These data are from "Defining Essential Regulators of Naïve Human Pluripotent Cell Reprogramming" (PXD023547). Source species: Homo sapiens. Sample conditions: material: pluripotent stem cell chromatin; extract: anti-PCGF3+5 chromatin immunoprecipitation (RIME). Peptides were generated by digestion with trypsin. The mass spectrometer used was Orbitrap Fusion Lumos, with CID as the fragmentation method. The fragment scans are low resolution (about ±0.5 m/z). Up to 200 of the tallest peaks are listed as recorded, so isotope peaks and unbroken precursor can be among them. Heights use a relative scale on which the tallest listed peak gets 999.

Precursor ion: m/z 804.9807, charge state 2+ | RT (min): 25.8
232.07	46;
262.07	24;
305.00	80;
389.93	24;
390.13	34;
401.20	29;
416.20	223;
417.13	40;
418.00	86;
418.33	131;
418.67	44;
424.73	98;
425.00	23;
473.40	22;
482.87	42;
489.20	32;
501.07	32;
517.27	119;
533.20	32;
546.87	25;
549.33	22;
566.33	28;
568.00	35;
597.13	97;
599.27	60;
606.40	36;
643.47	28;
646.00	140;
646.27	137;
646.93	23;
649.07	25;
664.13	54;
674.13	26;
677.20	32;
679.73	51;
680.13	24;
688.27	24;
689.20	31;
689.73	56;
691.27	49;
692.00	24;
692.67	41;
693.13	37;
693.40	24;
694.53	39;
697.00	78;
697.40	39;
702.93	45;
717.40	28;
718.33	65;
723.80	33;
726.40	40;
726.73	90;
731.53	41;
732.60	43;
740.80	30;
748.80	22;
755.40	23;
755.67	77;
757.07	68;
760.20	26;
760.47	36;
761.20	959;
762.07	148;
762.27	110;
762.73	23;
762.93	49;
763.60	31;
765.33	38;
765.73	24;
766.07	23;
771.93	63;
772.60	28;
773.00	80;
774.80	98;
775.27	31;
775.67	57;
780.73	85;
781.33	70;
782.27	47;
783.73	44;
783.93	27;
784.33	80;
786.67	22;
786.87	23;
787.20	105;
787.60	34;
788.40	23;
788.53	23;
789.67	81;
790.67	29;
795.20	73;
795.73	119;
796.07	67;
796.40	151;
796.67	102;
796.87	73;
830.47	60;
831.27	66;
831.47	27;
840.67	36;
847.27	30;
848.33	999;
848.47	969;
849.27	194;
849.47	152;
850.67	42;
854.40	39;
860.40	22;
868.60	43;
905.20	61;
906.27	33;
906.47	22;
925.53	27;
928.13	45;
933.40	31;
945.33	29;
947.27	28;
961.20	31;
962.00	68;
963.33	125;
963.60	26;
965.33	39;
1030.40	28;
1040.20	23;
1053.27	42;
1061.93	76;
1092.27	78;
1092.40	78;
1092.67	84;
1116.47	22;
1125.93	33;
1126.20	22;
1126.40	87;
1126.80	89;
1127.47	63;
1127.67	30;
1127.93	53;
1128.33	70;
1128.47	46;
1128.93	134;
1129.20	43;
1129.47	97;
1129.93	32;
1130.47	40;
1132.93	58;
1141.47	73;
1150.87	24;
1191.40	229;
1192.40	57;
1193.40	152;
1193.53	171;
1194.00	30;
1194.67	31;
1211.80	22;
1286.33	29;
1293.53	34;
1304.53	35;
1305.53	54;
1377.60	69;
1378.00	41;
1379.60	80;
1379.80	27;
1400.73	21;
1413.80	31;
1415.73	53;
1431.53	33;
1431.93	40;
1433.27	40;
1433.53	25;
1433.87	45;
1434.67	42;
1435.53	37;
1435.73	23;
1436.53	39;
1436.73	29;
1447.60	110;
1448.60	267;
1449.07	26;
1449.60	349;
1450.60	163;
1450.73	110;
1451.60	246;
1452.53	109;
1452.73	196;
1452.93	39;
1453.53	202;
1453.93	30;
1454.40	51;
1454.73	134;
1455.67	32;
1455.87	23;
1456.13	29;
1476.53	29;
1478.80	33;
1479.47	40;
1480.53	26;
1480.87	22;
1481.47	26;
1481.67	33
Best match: (tmtpro)-LVEDK(tmtpro)PGSR
Confidence: 99%
Alternatives: none close
Mods: a TMTpro tag on the N-terminus and a TMTpro tag on K5
Calculated monoisotopic mass: 1607.9492 Da
Backbone bonds with an ion: 6 of 8
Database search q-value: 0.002
From protein: Serine/arginine-rich splicing factor 4 (SRSF4, Q08170)
Precursor neutral mass: 1607.947 Da
Stretches of unproven order: P6-G7, S8-R9
Annotated peaks: 262.07 y(2) +SR; 416.20 y(4) +PG; 848.33 y(5) +K(tmtpro); 424.73 y(5)++; 963.33 y(6) +D; 1092.40 y(7) +E; 1191.40 y(8) +V; 418.33 b(1) +(tmtpro)-L; 517.27 b(2) +V; 646.27 b(3) +E; 761.20 b(4) +D; 1193.53 b(5) +K(tmtpro); 390.13 a(1); 489.20 a(2); 795.73 precursor-H2O++; 417.13 y(4) iso1; 762.07 b(4) iso1; 1192.40 y(8) iso1